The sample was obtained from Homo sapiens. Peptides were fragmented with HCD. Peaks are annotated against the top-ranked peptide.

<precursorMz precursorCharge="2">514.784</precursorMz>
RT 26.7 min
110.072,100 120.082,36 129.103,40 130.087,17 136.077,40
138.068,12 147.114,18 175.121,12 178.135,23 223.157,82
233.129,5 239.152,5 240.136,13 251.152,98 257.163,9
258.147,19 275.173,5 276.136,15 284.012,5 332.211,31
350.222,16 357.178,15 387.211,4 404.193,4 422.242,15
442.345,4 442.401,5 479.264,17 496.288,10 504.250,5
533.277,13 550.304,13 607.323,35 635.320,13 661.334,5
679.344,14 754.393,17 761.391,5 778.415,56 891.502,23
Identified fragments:
147.114: y1
275.173: y2
422.242: y3
550.304: y4
679.344: y5
778.415: y6
891.502: y7
251.152: b2
350.222: b3
479.264: b4
240.136: b4++
607.323: b5
754.393: b6
129.103: y1-H2O
130.087: y1-NH3
257.163: y2-H2O
258.147: y2-NH3
533.277: y4-NH3
661.334: y5-H2O
761.391: y6-NH3
332.211: b3-H2O
223.157: a2
276.136: int(QF)
357.178: int(VEQ)
404.193: int(QFQ)
504.250: int(VEQF)
110.072: immonium H
120.082: immonium F
Ranking: {"HLVEQFQK": "confident, 99%"}
Share of listed intensity explained: 84%; Bonds covered: 7 of 7; Protein match: Peroxisomal biogenesis factor 19 (PEX19, P40855); Residues: 100-107; Organism: Homo sapiens; Observed mass: 1027.553 Da; Order not shown by the fragments: none